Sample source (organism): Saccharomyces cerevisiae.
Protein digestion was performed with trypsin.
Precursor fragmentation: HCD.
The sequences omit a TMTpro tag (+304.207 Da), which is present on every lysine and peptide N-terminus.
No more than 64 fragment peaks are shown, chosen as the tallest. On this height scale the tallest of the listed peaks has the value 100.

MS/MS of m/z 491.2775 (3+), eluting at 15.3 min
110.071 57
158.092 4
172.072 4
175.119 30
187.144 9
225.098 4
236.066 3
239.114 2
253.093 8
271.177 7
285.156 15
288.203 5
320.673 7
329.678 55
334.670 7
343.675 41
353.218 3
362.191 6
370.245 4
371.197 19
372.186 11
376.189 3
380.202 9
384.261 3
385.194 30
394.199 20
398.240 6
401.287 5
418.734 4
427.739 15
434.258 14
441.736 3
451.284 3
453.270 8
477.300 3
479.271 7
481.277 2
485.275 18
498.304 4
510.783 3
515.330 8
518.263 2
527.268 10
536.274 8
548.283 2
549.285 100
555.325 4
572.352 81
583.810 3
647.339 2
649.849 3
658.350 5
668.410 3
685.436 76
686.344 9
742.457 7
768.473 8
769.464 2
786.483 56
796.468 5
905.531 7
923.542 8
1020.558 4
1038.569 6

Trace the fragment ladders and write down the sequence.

Precursor m/z = 491.2775, charge = 3+, neutral mass = 1470.811 Da.

The y ladder begins at 19.018 (water plus a proton) and is read from the C-terminus:
y1 175.119: +156.101 = R
y2 288.203: +113.084 = L/I
y3 401.287: +113.084 = L/I
y4 515.330: +114.043 = N
y5 572.352: +57.022 = G
y6 685.436: +113.084 = L/I
y7 786.483: +101.047 = T
y8 923.542: +137.059 = H
y9 1038.569: +115.027 = D
Last y ion to MH+: 433.25 = E with the terminal +304.21

In the b series, reading runs from the N-terminus and begins at a proton (1.007):
b1 434.258: +433.251 = E with the terminal +304.21
b2 549.285: +115.027 = D
b3 686.344: +137.059 = H

Match: EDHTLGNLIR, calculated mass 1470.812 Da. Caveat: nothing in these steps tells L from I.

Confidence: 99%
Assigned peaks: 175.119 -> y1, 288.203 -> y2, 401.287 -> y3, 515.330 -> y4, 572.352 -> y5, 685.436 -> y6, 786.483 -> y7, 923.542 -> y8, 1038.569 -> y9, 434.258 -> b1, 549.285 -> b2, 686.344 -> b3, 343.675 -> b3^2, 394.199 -> b4^2, 536.274 -> b7^2, 158.092 -> y1-17, 271.177 -> y2-17, 384.261 -> y3-17, 498.304 -> y4-17, 555.325 -> y5-17, 668.410 -> y6-17, 768.473 -> y7-18, 769.464 -> y7-17, 905.531 -> y8-18, 453.270 -> y8-18^2, 1020.558 -> y9-18, 510.783 -> y9-18^2, 334.670 -> b3-18^2, 385.194 -> b4-18^2, 441.736 -> b5-18^2, 527.268 -> b7-18^2, 583.810 -> b8-18^2, 658.350 -> a3, 485.275 -> precursor-18^3, 172.072 -> internal GN, 225.098 -> internal DH-28, 239.114 -> internal HT, 253.093 -> internal DH, 285.156 -> internal LGN, 398.240 -> internal LGNL, 110.071 -> imm(H)